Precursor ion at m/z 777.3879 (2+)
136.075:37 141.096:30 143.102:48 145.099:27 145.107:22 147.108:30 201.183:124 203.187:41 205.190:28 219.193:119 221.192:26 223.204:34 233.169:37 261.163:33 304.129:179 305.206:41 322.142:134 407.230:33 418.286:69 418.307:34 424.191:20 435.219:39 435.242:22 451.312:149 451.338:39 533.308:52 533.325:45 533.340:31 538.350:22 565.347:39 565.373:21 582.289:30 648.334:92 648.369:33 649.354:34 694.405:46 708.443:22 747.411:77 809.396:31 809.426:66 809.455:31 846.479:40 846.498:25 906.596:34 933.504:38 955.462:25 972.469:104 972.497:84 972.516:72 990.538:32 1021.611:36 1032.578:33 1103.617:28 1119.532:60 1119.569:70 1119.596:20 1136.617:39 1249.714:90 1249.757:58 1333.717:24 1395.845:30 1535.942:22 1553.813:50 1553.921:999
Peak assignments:
136.08,imm(Y)
304.13,b3-H2O
322.14,b3
407.23,a4
435.22,b4
451.31,y1
565.37,y2
582.29,b5
694.41,y3
809.43,y4
955.46,y5-NH3
972.50,y5
1119.57,y6
Potential peptides:
1. SSFLFYDENK[+304.2054] (secure)
Observed mass: 1552.761 Da | Order not fixed by the main ion series: S1-F3

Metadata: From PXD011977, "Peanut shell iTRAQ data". The analysed material came from Arachis hypogaea. Sample details: run type: fraction series; material: shell; extract: high-pH reversed-phase peptide fraction; itraq channels: mixed treatment conditions. Protein cleavage by trypsin. The instrument in this experiment was TripleTOF 5600.